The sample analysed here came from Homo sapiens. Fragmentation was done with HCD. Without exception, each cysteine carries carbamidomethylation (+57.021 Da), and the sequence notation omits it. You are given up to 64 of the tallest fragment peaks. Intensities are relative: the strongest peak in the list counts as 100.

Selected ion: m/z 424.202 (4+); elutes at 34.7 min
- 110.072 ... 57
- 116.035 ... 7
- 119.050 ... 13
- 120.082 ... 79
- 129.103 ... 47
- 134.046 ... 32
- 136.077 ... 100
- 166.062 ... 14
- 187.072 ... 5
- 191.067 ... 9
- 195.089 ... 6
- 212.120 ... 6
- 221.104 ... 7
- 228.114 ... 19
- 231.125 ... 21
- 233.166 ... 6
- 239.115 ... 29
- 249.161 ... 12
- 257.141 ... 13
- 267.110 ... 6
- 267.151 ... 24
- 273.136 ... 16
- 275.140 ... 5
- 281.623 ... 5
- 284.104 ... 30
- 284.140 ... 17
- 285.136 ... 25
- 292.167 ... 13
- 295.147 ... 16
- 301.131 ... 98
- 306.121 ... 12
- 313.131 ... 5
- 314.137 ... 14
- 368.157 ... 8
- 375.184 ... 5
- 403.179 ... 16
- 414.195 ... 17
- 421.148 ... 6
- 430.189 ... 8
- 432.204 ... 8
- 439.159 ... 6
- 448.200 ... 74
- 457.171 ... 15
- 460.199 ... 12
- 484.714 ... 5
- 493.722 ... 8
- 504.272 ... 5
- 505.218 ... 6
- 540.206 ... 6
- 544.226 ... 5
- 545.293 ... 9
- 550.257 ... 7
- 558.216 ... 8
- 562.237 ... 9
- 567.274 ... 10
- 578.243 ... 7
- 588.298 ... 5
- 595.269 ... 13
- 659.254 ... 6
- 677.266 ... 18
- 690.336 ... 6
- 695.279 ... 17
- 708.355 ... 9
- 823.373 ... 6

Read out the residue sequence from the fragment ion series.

Precursor neutral mass is 1692.779 Da (m/z 424.202, charge state 4+).

y ladder (C-terminus first), start = water + proton (19.018):
y1 134.046: +115.028 = D
y2 191.067: +57.021 = G
y4 457.171: +266.104 = possibly E + H (order not shown)
y5 558.216: +101.045 = T
y6 695.279: +137.063 = H
y7 823.373: +128.094 = K
The last y ion falls 870.41 short of MH+, which corresponds to a gap, not read here

Reading the b ions from the N-terminus, with a proton (1.007) as the start:
b2 301.131: +300.124 = possibly H + Y, or N + W (order not shown)
b3 448.200: +147.069 = F
b4 595.269: +147.069 = F
b5 708.355: +113.086 = L/I

From b 708.355, y 823.373 and the neutral mass: 163.07 = Y

So far the sequence reads (300.124 Da)FFLYKHT(266.104 Da)GD, with masses in place of the unread parts. L stands for leucine or isoleucine, which have the same mass.

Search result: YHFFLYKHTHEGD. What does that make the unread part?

- YH: calculated 300.122, observed 300.124
- HE: calculated 266.102, observed 266.104
Total: 1692.768 Da calculated, 1692.779 Da from the precursor.

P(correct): 0.99
Labelled peaks:
110.072: imm H
116.035: y1-H2O
120.082: imm F
134.046: y1
136.077: imm Y
187.072: internal EG
191.067: y2
221.104: internal HT-H2O
239.115: internal HT
257.141: internal HF-CO
267.110: internal HE
267.151: internal FF-CO
273.136: a2
285.136: internal HF
292.167: internal YK
295.147: internal FF
301.131: b2
368.157: internal THE
430.189: b3-H2O
432.204: internal HFF
439.159: y4-H2O
448.200: b3
457.171: y4
484.714: y8-H2O²⁺
493.722: y8²⁺
504.272: internal KHTH
505.218: internal HTHE
540.206: y5-H2O
545.293: internal HFFL
558.216: y5
567.274: a4
595.269: b4
677.266: y6-H2O
695.279: y6
708.355: b5
823.373: y7